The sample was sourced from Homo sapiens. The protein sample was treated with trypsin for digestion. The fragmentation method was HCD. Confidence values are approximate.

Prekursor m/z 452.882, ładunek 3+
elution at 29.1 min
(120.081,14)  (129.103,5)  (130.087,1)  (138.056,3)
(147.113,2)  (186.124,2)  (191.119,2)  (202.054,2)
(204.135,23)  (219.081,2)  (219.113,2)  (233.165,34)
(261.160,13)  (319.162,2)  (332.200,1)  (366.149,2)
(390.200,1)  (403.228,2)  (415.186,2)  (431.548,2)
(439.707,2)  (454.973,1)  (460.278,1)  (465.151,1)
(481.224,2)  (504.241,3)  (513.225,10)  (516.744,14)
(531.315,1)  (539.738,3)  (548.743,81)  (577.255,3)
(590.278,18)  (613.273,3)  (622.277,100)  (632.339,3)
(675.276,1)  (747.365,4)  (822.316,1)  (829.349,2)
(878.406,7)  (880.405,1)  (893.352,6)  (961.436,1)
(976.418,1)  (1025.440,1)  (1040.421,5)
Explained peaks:
ion	m/z
imm. F	120.081
y1-H2O	129.103
y1-NH3	130.087
y1	147.113
y2-H2O	186.124
FA-CO internal	191.119
y2	204.135
AM[Oxidation] internal	219.081
FA internal	219.113
a2	233.165
b2	261.160
y3	319.162
b3	332.200
FAM[Oxidation] internal	366.149
y4	390.200
y11+++	415.186
p-CH4SO+++	431.548
y8++	439.707
AM[Oxidation]MD internal	465.151
y9-CH4SO++	481.224
y5	504.241
y9++	513.225
y10-CH4SO++	516.744
y10-H2O++	539.738
y10++	548.743
b10++	577.255
y11-CH4SO++	590.278
y11-H2O++	613.273
y11++	622.277
y6	632.339
y7	747.365
y8	878.406
y9	1025.440
Top hit: IFAM[Oxidation]MDKNADGK (very strong)
Bonds covered: 11 of 11 | Protein: Neuronal calcium sensor 1 (NCS1, P62166) | Position in protein: 152-163 | Precursor neutral mass: 1355.624 Da | Stretches of unproven order: none